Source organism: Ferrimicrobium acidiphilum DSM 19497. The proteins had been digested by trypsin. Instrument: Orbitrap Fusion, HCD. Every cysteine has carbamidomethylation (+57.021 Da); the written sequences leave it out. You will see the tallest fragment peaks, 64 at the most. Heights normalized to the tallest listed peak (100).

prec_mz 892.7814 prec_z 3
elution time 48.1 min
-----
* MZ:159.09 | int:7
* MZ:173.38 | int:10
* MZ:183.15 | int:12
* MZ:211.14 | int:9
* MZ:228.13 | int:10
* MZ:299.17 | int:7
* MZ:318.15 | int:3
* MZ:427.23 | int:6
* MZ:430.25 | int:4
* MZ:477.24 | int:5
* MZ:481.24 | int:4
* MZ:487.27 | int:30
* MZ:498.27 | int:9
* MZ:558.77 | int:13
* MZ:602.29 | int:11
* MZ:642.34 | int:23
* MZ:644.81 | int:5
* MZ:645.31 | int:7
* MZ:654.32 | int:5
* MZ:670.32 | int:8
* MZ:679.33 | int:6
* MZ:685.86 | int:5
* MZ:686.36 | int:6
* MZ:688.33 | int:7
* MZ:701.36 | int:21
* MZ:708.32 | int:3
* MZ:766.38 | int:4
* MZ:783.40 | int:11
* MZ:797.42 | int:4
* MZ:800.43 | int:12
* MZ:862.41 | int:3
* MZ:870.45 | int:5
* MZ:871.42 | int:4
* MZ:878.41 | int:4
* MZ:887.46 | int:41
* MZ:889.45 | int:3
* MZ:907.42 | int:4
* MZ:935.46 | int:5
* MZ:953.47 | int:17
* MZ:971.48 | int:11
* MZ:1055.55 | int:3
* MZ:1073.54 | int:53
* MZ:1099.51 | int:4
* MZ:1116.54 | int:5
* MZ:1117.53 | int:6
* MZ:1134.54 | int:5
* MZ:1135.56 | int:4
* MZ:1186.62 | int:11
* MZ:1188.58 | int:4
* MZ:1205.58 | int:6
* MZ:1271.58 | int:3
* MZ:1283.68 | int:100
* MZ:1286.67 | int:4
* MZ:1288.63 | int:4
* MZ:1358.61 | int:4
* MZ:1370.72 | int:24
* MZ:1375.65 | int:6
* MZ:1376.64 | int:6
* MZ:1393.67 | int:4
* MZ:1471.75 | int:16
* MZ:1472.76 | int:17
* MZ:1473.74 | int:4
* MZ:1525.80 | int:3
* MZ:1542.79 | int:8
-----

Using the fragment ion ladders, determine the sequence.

Precursor m/z 892.7814 at 3+ works out to 2675.322 Da neutral mass.

y-ion series, C-terminus onward, starting at 19.018 (water plus a proton):
y? 430.25: +411.23 = an unassigned stretch
y? 487.27: +57.02 = G
y? 602.29: +115.02 = D
y? 701.36: +99.07 = V
y? 800.43: +99.07 = V
y? 887.46: +87.03 = S
y? 1073.54: +186.08 = W
y? 1186.62: +113.08 = L/I
y? 1283.68: +97.06 = P
y? 1370.72: +87.04 = S
y? 1471.75: +101.03 = T
y? 1542.79: +71.04 = A
Last y -> MH+ (whole peptide): 1133.54 = an unassigned stretch

b series, read from the N-terminus, beginning at a proton (1.007):
b2 228.13: +227.12 = a gap (could be A + R, or L/I + N, or Q + V, in either order)
b3 299.17: +71.04 = A
b4 427.23: +128.06 = Q
b5 498.27: +71.04 = A
b7 670.32: +172.05 = a gap (could be D + G, in either order)
b8 783.40: +113.08 = L/I
b10 971.48: +188.08 = a gap (could be G + M, or S + T, in either order)
b11 1134.54: +163.06 = Y
b12 1205.58: +71.04 = A
b14 1393.67: +188.09 = a gap (could be S + T, in either order)

The steps fix (227.12 Da)AQA(172.05 Da)L(188.08 Da)YATSPLWSVVDG(411.23 Da), where a mass stands for residues that they leave open. L is written for L/I.

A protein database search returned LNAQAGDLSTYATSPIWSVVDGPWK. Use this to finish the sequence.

The gap of 227.12 is LN, calculated 227.127.
The gap of 172.05 is GD, calculated 172.048.
The gap of 188.08 is ST, calculated 188.080.
The gap of 411.23 is PWK, calculated 411.227.
Whole peptide: calculated 2675.323 Da, measured 2675.322.

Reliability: almost certain, 99%
Annotated peaks: imm(W) (159.09) | int PI-CO (183.15) | int PI (211.14) | b2 (228.13) | b3 (299.17) | b4 (427.23) | y3 (430.25) | b5-NH3 (481.24) | y4 (487.27) | b5 (498.27) | y5 (602.29) | y11(2+) (642.34) | b7 (670.32) | y12(2+) (685.86) | y12(2+) 13C (686.36) | y6 (701.36) | b8-NH3 (766.38) | b8 (783.40) | y7 (800.43) | y8 (887.46) | b10-H2O (953.47) | b10 (971.48) | y9 (1073.54) | b11-H2O (1116.54) | b11-NH3 (1117.53) | b11 (1134.54) | y10 (1186.62) | b12 (1205.58) | y11 (1283.68) | b13-H2O (1288.63) | y12 (1370.72) | b14-H2O (1375.65) | b14-NH3 (1376.64) | b14 (1393.67) | y13 (1471.75) | y13 13C (1472.76) | y14 (1542.79)